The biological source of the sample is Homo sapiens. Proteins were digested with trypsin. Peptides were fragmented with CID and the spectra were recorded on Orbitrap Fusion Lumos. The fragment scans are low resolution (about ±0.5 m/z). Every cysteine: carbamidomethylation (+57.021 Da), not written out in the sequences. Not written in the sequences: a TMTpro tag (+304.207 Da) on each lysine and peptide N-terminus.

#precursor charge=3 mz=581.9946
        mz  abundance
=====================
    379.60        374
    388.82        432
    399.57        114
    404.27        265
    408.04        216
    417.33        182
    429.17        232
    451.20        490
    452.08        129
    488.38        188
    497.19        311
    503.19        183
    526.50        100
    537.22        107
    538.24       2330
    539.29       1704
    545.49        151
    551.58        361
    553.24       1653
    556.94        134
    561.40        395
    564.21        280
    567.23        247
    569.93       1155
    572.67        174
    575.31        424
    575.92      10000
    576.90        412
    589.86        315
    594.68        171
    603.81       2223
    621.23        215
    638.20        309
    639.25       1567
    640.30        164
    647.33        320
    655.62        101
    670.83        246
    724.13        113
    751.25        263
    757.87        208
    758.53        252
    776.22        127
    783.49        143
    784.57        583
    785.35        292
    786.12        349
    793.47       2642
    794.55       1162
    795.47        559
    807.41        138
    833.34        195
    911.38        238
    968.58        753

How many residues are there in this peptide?
The peptide has 10 residues.

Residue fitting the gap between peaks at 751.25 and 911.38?
Between the peaks lies a gap of 160.13, matching cysteine (C) with carbamidomethylation, for which the residue mass is 160.03.

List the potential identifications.
VVTFCGHTSK
Certainty: 0.99

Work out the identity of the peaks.
404.27 = b1+, 451.20 = y1+, 452.08 = y1+ isotope, 497.19 = y6++, 538.24 = y2+, 553.24 = b7++, 575.92 = precursor-H2O+++, 603.81 = b8++, 639.25 = y3+, 640.30 = y3+ isotope, 647.33 = b9++, 670.83 = y9++, 751.25 = b4+, 911.38 = b5+, 968.58 = b6+

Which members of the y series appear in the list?
y1, y2, y3, y6 and y9.

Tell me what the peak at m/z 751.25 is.
The peak at m/z 751.25 is the ion b4+, which here means the first 4 residues (VVTF), charge 1+.

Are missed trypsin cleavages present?
Missed sites: 0.

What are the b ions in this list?
b1, b4, b5, b6, b7, b8 and b9.